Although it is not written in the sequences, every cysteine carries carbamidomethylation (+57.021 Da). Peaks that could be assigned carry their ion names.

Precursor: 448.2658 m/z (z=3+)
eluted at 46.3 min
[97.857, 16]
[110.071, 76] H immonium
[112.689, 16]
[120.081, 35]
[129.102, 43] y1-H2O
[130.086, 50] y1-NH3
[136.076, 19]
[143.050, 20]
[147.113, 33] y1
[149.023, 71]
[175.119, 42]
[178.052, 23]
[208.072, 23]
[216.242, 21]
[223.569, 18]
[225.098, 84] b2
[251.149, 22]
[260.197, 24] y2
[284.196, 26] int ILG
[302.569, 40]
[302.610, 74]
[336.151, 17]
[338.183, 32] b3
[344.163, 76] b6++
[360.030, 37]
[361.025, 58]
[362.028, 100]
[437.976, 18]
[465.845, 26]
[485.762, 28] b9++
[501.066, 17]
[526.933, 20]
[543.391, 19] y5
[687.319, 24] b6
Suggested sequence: SHLPDHILGLIK 99%
PTMs: none
Calculated mass: 1341.7769 Da
Error: -1.0 ppm
Intensity explained: 41%
Bond coverage: 7 of 11
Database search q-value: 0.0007
Protein: Citrate synthase (ASPBRDRAFT_46350, A0A1L9UBK7)
Protein positions: 146-157
Organism: Aspergillus brasiliensis
Precursor neutral mass: 1341.776 Da

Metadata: Organism(s): Aspergillus brasiliensis CBS 101740. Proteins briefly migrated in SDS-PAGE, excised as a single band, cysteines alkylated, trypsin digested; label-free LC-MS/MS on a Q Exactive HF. The sample: strain: CBS 101740; material: conidia; treatment: untreated control; dose: 0 J/cm2. Digestion enzyme: trypsin. Instrument | Q Exactive HF.